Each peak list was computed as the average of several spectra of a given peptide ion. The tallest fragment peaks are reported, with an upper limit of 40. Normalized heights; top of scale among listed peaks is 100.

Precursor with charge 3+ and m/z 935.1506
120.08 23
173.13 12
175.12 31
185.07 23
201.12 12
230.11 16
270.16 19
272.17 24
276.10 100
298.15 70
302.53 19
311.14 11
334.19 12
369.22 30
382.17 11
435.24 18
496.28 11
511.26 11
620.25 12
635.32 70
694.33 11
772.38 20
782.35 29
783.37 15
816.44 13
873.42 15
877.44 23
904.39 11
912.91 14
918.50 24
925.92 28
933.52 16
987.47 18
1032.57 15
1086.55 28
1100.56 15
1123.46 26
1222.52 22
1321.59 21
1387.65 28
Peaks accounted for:
635.32  y5
175.12  y1
1387.65  y12
918.50  b9
772.38  y6
435.24  b4
987.47  y8
230.11  internal-GTA
1100.56  y9
873.42  y7
334.19  internal-PHV
173.13  a2
201.12  b2
694.33  y12²⁺
Suggested sequence: SLPHVAELALGGTAVGTELNTHPEYAR
Reliability: strong
Elemental formula: C123H195N35O40; Explained intensity: 33%; Cleavages seen: 10 of 26; Order not shown by the fragments: S1-L2, P3-H4, V5-A9, L10-V15, G16-E18, P23-A26

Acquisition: Organism(s): Escherichia coli. For these spectra the fragmentation method was HCD.